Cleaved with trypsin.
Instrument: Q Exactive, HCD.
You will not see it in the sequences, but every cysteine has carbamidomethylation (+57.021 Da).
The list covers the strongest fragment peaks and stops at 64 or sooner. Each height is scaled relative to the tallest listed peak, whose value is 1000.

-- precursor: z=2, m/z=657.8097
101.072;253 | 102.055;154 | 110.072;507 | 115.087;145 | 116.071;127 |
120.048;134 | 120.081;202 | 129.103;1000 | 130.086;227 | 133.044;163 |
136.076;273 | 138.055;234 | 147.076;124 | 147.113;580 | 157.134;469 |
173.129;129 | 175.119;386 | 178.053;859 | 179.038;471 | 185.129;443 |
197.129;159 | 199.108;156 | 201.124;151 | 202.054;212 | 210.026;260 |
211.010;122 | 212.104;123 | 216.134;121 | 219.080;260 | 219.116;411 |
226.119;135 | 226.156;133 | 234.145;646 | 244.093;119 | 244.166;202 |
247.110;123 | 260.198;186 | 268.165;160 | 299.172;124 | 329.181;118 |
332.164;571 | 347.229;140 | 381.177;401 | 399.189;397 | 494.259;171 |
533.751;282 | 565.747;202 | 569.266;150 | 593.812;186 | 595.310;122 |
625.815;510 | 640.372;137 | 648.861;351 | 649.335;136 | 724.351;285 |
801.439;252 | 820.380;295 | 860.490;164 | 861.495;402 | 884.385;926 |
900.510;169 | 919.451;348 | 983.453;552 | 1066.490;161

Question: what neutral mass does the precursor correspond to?
1313.605 Da, the result of (m/z minus 1.00728) times 2.

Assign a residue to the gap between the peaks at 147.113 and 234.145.
The spacing comes out at 87.032. That corresponds to serine (S), residue mass 87.032.

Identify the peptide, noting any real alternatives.
LAM(ox)VCEM(ox)TISK - 99%

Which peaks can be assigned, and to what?
102.055 Imm-E; 129.103 y(1)-H2O; 130.086 y(1)-NH3; 133.044 Imm-C(cam); 147.113 y(1); 157.134 a(2); 185.129 b(2); 216.134 y(2)-H2O; 234.145 y(2); 268.165 b(3)-CH4SO; 332.164 b(3); 347.229 y(3); 533.751 y(9)-CH4SO++; 565.747 y(9)++; 595.310 y(5); 724.351 y(6); 884.385 y(7); 919.451 y(8)-CH4SO; 983.453 y(8); 1066.490 y(9)-CH4SO

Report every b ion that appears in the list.
b2 and b3.